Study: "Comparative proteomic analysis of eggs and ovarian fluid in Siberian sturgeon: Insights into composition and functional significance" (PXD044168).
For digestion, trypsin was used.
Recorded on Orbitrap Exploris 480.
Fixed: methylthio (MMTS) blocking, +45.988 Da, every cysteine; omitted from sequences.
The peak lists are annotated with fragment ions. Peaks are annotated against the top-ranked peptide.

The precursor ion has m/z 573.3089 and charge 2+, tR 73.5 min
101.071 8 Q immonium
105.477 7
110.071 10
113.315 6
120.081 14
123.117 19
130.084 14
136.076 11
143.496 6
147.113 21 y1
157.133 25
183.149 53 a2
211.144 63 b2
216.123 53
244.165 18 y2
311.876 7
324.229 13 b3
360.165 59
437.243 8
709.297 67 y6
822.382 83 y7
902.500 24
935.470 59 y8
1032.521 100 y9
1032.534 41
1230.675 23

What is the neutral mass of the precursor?
The neutral mass is 1144.603 Da, from (m/z − 1.00728) × 2.

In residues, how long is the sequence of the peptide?
10 residues long.

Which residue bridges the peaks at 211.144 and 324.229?
Here the gap is 113.085, a match for leucine or isoleucine (L/I) with its residue mass of 113.084.

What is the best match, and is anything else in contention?
IPLISQCTPK (high)

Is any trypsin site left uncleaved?
No site was missed.

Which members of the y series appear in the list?
y1, y2, y6, y7, y8 and y9.

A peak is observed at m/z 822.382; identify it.
The peak at m/z 822.382 is assigned to y7, which represents the last 7 residues (ISQCTPK), charge 1+.

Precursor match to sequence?
The expected m/z is 573.3065, making the error +4.2 ppm.